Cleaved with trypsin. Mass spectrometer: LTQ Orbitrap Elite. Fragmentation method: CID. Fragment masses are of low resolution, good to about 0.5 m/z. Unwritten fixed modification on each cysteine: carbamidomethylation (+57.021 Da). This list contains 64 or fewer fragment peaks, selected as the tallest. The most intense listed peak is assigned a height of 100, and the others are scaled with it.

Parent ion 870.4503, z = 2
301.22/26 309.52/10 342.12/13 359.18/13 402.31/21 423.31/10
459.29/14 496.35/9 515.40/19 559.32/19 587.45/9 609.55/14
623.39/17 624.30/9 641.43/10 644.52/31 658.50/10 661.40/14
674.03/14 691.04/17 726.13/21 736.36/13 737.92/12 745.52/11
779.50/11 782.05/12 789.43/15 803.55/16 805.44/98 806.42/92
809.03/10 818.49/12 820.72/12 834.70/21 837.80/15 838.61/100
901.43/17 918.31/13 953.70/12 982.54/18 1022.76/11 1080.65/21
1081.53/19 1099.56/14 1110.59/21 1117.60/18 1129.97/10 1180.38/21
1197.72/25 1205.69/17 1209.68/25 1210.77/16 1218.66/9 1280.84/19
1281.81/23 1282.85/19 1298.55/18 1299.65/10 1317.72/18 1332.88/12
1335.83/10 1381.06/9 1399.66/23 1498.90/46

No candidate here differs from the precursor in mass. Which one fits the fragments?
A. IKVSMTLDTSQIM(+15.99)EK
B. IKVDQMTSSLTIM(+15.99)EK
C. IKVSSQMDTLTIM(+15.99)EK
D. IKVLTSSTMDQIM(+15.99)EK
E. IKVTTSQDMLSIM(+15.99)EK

The peptide is IKVTTSQDMLSIM(+15.99)EK (E). Ion types: b and y; matched: 6 for A, 5 for B, 5 for C, 5 for D and 12 for E.

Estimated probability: 0.99
Matched peaks: 423.31 (y3 +M(+15.99)EK), 623.39 (y5 +SI), 736.36 (y6 +L), 982.54 (y8 +DM), 1110.59 (y9 +Q), 1197.72 (y10 +S), 1298.55 (y11 +T), 1399.66 (y12 +T), 1498.90 (y13 +V), 1117.60 (b10), 1317.72 (b12 +SI), 1099.56 (b10-H2O), 515.40 (a5), 624.30 (y5+i), 1299.65 (y11+i)